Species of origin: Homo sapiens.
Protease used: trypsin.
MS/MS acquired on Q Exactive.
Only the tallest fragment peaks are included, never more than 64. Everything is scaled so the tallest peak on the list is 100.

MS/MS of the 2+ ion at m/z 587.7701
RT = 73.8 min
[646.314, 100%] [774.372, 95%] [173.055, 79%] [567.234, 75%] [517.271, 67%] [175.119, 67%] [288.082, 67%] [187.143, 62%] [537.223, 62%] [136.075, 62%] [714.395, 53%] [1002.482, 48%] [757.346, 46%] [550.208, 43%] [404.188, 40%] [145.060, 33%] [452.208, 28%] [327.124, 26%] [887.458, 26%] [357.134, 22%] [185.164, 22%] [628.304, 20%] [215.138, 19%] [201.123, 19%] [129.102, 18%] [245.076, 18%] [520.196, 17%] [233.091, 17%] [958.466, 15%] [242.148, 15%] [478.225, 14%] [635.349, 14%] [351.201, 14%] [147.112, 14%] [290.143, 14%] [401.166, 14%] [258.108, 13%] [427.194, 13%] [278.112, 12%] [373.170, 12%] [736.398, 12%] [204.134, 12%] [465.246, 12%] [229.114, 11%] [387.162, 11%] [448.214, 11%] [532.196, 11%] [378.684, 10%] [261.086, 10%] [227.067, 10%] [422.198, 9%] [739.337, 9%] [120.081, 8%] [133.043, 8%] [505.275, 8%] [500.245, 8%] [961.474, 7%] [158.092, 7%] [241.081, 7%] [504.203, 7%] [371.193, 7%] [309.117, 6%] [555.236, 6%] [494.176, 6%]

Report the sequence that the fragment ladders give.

Charge 2+ and m/z 587.7701 put the neutral mass of the precursor at 1173.526 Da.

y series from the C-terminal end, starting value H2O + H+ (19.018):
y1 175.119: +156.101 = R
y2 290.143: +115.024 = D
y3 404.188: +114.045 = N
y4 517.271: +113.083 = L/I
y5 646.314: +129.043 = E
y6 774.372: +128.058 = Q
y7 887.458: +113.086 = L/I
y8 1002.482: +115.024 = D
Mass difference, last y ion to MH+: 172.05 = a gap that could be D + G

The b ladder begins at 1.007 (a proton) and is read from the N-terminus:
b? 173.055: +172.048 = a gap that could be D + G
b? 288.082: +115.027 = D
b? 401.166: +113.084 = L/I

Reading, N- to C-terminus: <gap 172.048>DLQELNDR (unresolved stretches are given as masses). L stands for leucine or isoleucine, which have the same mass.

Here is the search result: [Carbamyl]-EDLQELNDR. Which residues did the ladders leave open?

Gap 172.048 -> [Carbamyl]-E (172.048)
The peptide's calculated mass is 1173.526 Da.

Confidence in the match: fairly high, 90%
Annotation: a1 (145.06); y1-NH3 (158.09); b1 (173.06); y1 (175.12); internal LQ (242.15); internal QE (258.11); b2 (288.08); y2 (290.14); internal LQE (371.19); a3 (373.17); y6-H2O++ (378.68); y3-NH3 (387.16); b3 (401.17); y3 (404.19); y4-NH3 (500.25); y4 (517.27); y5-H2O (628.30); y5 (646.31); y6-NH3 (757.35); y6 (774.37); y7 (887.46); y8 (1002.48)